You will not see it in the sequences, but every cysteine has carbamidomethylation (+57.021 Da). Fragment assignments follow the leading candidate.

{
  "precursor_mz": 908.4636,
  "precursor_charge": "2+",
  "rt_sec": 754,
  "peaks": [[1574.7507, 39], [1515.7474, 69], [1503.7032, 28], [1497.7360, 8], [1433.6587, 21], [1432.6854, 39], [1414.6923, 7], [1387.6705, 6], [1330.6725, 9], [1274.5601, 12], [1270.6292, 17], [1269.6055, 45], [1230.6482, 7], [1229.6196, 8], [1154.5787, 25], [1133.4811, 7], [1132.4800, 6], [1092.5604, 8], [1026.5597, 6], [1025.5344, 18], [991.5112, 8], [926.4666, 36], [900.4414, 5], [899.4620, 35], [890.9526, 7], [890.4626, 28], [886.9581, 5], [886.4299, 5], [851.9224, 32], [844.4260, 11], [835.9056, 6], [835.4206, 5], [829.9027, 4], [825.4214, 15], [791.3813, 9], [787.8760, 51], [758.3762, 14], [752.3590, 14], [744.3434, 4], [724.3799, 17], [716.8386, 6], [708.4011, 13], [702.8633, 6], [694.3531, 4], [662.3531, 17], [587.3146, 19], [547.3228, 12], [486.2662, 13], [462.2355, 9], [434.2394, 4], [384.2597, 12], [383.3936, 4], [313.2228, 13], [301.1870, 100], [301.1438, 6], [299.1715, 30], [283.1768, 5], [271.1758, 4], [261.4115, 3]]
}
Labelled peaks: y_3 (301.1870), y_5 (486.2662), y_6 (587.3146), y_7 (724.3799), y_8 (825.4214), y_9 (926.4666), y_10 (1025.5344), y_11 (1154.5787), y_12 (1269.6055), y_13 (1432.6854), y_13++ (716.8386), y_14 (1503.7032), y_14++ (752.3590), y_15 (1574.7507), y_15++ (787.8760), y_16++ (851.9224), b_3 (313.2228), b_4 (384.2597), b_5 (547.3228), b_6 (662.3531), b_8 (890.4626), b_9 (991.5112), b_10 (1092.5604), b_11 (1229.6196), b_12 (1330.6725), b_13 (1387.6705), b_13++ (694.3531), b_14 (1515.7474), b_14++ (758.3762), b_16++ (835.4206), y_3-H2O (283.1768), b_14-H2O (1497.7360), parent-H2O++ (899.4620), int KAA (271.1758), int KAAY (434.2394)
Peptide candidates:
1. IKAAYDEVTTHTGQPGK	firm, 99%
Modifications: none
Molecular formula: C79H126N22O27
Monoisotopic mass: 1814.9163 Da
Matched intensity: 79%
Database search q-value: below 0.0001
Protein: Phosphatidylserine decarboxylase proenzyme (psd, Q1D614)
Neutral mass: 1814.913 Da
Order not fixed by the main ion series: P15-G16

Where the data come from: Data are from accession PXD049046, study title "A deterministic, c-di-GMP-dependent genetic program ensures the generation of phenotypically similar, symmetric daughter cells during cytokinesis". Taxon: Myxococcus xanthus. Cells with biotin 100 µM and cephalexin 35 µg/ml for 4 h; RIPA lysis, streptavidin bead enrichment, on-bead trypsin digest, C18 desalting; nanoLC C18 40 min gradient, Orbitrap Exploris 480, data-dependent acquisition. Recorded for this sample: material: cells; treatment: biotin 100 µM and cephalexin 35 µg/ml; time: 4 h; medium: 1% CTT liquid medium; extract: streptavidin enrichment of biotinylated proteins, on-bead tryptic digest. The proteins had been digested by trypsin. Acquired on Orbitrap Exploris 480 with HCD.